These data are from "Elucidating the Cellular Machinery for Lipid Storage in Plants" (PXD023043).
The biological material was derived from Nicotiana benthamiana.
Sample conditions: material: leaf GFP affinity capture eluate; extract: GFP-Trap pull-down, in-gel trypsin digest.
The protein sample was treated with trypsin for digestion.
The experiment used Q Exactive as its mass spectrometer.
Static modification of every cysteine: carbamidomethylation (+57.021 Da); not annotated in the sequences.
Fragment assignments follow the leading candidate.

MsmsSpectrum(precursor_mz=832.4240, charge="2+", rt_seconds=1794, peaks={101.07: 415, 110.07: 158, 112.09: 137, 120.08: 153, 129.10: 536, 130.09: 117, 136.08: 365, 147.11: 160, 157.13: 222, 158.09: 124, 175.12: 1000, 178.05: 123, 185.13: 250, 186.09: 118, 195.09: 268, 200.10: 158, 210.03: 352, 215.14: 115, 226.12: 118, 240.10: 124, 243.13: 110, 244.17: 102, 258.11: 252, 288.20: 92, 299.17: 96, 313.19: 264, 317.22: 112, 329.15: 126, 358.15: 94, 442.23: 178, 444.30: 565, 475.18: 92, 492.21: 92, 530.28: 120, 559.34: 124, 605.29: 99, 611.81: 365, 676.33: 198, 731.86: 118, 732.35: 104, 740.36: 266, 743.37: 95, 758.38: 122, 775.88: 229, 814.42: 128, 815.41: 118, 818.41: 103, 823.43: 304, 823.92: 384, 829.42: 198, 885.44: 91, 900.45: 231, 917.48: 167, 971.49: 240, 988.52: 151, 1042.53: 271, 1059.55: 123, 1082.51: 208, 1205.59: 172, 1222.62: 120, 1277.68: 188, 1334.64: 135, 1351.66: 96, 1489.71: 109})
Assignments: 175.12 -> y1 | 444.30 -> y3 | 559.34 -> y4 | 917.48 -> y8 | 988.52 -> y9 | 1059.55 -> y10 | 530.28 -> y10(2+) | 1222.62 -> y11 | 611.81 -> y11(2+) | 1351.66 -> y12 | 740.36 -> y13(2+) | 775.88 -> y14(2+) | 185.13 -> b2 | 313.19 -> b3 | 442.23 -> b4 | 605.29 -> b5 | 676.33 -> b6 | 1489.71 -> b14 | 158.09 -> y1-NH3 | 758.38 -> y6-NH3 | 829.42 -> y7-NH3 | 900.45 -> y8-NH3 | 971.49 -> y9-NH3 | 1042.53 -> y10-NH3 | 1205.59 -> y11-NH3 | 1334.64 -> y12-NH3 | 731.86 -> y13-NH3(2+) | 157.13 -> a2 | 823.43 -> p-H2O(2+) | 823.92 -> p-NH3(2+) | 200.10 -> internal AQ | 240.10 -> internal QE-H2O | 258.11 -> internal QE | 329.15 -> internal AQE | 492.21 -> internal AQEY | 101.07 -> Imm-Q | 112.09 -> Imm-R-NH3 | 136.08 -> Imm-Y
Proposed sequence: LAQEYAAAASEDLRR
Posterior probability: 99%
Precursor mass error: +0.5 ppm | Share of listed intensity explained: 69% | Stretches of unproven order: A8-E11, L13-R14